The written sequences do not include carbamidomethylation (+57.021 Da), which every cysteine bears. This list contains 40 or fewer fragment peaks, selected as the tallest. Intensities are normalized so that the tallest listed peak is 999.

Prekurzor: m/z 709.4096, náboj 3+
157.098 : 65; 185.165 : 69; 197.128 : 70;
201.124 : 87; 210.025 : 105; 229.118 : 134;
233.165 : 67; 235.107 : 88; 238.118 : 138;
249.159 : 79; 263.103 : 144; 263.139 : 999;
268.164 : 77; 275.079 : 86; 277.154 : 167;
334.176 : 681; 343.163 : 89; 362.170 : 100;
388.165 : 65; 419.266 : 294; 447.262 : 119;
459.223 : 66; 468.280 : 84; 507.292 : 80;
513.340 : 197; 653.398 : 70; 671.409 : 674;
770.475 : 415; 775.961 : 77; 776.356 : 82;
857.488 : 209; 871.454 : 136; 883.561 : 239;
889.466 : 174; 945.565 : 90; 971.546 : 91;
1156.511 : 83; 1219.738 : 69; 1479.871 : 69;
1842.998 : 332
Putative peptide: LDFTVEALPGTVLVGTPVAVK, high
Formula: C99H164N22O29
Share of listed intensity explained: 36%
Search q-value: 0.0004
Observed mass: 2125.207 Da
Assignments: a2 (201.12), b2 (229.12), internal LPG (268.16), b4-H2O (459.22), internal PGTVL (468.28), y5 (513.34), y7-H2O (653.40), y7 (671.41), y8 (770.48), y16++ (775.96), b8-H2O (871.45), y9 (883.56), b8 (889.47), y13-H2O (1219.74)

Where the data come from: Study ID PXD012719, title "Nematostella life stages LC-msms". Sample: Nematostella vectensis. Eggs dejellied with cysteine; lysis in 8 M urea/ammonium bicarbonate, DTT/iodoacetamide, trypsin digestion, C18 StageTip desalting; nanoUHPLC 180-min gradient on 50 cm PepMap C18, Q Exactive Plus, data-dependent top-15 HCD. Digest: trypsin. These are deconvoluted peaks, so an ion of higher charge, the precursor included, can appear at its 1+ m/z.